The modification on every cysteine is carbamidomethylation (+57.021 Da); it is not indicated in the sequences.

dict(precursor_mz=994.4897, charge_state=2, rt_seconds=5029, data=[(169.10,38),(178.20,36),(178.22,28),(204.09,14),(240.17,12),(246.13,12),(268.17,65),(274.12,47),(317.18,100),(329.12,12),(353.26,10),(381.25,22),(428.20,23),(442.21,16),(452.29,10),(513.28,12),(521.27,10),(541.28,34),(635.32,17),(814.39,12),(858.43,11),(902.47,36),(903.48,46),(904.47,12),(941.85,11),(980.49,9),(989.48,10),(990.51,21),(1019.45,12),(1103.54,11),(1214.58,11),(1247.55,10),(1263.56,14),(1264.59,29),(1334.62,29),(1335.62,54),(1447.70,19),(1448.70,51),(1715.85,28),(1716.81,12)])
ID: ICPAVIACNSPGINGFP[+15.9949]GK, likely
Peak assignments:
  246.13 a2
  268.17 int PAV
  274.12 b2
  317.18 y3
  381.25 int PAVI
  428.20 int CPAV
  442.21 b4
  452.29 int PAVIA
  513.28 a5
  521.27 y5
  541.28 b5
  635.32 y6
  902.47 y9
  1334.62 y13
  1447.70 y14

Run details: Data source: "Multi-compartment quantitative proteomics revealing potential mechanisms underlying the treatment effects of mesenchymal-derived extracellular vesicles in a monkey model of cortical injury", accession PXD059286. The sample was taken from Macaca mulatta. Proteolytic enzyme: trypsin. Measured on Orbitrap Fusion Lumos (HCD).